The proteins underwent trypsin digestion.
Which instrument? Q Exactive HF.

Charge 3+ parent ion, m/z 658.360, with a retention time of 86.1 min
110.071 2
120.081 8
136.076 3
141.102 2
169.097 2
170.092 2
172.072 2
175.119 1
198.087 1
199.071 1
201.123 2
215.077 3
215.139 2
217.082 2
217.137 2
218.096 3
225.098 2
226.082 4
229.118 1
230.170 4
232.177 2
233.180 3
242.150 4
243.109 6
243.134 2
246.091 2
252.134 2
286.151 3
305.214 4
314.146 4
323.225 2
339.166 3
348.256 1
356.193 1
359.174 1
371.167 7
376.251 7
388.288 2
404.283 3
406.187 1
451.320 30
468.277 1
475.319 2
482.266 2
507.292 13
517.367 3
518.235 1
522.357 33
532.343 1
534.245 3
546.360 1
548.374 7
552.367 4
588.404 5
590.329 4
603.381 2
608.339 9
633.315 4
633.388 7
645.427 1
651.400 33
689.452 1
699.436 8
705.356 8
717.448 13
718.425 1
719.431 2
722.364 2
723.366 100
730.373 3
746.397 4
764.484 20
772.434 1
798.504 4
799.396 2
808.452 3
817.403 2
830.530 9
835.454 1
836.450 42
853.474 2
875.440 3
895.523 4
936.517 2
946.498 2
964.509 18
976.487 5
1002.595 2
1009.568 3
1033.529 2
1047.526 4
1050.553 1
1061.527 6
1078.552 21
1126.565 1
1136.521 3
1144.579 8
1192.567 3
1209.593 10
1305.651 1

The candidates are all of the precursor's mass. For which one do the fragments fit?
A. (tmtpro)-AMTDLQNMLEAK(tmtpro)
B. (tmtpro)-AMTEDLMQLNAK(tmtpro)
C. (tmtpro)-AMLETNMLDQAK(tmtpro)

A, i.e. (tmtpro)-AMTDLQNMLEAK(tmtpro).

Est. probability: 99%
Matched peaks:
* 451.32 = y1 +K(tmtpro)
* 522.36 = y2 +A
* 651.40 = y3 +E
* 764.48 = y4 +L
* 895.52 = y5 +M
* 1009.57 = y6 +N
* 376.25 = b1 +(tmtpro)-A
* 507.29 = b2 +M
* 608.34 = b3 +T
* 723.37 = b4 +D
* 836.45 = b5 +L
* 964.51 = b6 +Q
* 1078.55 = b7 +N
* 1209.59 = b8 +M
* 633.39 = y3-H2O
* 590.33 = b3-H2O
* 705.36 = b4-H2O
* 946.50 = b6-H2O
* 1061.53 = b7-NH3
* 1192.57 = b8-NH3
* 1305.65 = b9-NH3
* 348.26 = a1
* 808.45 = a5
* 936.52 = a6
* 1050.55 = a7
* 199.07 = int(TD-H2O)
* 201.12 = int(DL-CO)
* 215.14 = int(LE-CO)
* 217.08 = int(TD)
* 218.10 = int(NM-CO)
* 229.12 = int(DL)
* 242.15 = int(LQ)
* 243.11 = int(QN)
* 243.13 = int(LE)
* 246.09 = int(NM)
* 356.19 = int(LQN)
* 359.17 = int(NML)
* 305.21 = intact tag